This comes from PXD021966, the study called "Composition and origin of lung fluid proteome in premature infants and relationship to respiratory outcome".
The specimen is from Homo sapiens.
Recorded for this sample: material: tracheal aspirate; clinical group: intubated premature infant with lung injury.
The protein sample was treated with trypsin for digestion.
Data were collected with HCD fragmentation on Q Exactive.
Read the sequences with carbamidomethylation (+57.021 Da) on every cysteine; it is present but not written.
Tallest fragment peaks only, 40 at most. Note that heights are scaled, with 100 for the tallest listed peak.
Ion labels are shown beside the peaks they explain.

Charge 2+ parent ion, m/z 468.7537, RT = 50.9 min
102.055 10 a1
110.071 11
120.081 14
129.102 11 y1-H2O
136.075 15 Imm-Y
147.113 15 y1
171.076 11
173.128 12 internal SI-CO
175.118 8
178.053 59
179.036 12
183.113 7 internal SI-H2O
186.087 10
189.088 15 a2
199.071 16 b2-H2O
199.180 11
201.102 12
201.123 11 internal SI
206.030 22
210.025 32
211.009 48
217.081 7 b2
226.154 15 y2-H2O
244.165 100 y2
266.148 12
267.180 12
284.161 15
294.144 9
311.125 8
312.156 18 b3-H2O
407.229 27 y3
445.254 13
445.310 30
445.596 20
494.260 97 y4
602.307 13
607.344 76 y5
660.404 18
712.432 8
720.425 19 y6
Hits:
1. ESILSYPK - firm
Modified residues: none | Calculated mass: 935.4964 Da | Intensity explained: 54% | Bonds covered: 6 of 7 | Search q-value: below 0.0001 | Protein: Plasma protease C1 inhibitor (SERPING1, P05155) | Protein's organism: Homo sapiens | Precursor neutral mass: 935.493 Da | Termini: one end was not made by the enzyme | Order not shown by the fragments: E1-S2